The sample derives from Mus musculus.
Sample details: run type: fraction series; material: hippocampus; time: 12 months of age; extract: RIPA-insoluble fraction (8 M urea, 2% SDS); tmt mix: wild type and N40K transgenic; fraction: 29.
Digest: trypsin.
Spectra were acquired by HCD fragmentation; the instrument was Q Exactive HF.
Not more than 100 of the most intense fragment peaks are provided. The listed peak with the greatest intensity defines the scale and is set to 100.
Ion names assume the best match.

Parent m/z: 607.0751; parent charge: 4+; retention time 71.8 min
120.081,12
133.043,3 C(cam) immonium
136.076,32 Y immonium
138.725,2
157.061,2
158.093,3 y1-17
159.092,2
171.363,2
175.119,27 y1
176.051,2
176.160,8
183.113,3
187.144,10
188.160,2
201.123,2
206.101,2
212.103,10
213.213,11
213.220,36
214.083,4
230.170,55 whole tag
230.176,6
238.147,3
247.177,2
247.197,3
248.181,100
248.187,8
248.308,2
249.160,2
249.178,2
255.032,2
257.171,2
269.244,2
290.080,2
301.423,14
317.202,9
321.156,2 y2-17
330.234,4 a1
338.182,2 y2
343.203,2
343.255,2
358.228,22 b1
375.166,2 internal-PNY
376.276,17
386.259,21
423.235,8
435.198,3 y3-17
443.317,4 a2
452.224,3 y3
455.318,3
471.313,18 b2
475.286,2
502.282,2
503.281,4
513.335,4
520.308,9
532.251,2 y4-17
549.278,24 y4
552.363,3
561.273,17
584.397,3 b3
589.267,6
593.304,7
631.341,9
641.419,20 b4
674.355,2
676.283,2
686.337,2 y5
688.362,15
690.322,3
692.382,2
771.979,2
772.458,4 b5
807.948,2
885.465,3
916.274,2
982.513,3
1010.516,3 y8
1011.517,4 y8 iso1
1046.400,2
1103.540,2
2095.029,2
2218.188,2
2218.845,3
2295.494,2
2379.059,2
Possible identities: {"(+229.16)-QLLGMVC(+57.02)EVRPQVHPNYR": 0.99}
Mods: a TMT 6/10/11-plex tag on the N-terminus and carbamidomethylation on C7
Share of listed intensity explained: 36%
Bonds covered: 11 of 17
Observed mass: 2424.271 Da
Termini: one end was not made by the enzyme
Order not shown by the fragments: V6-R10, P11-V13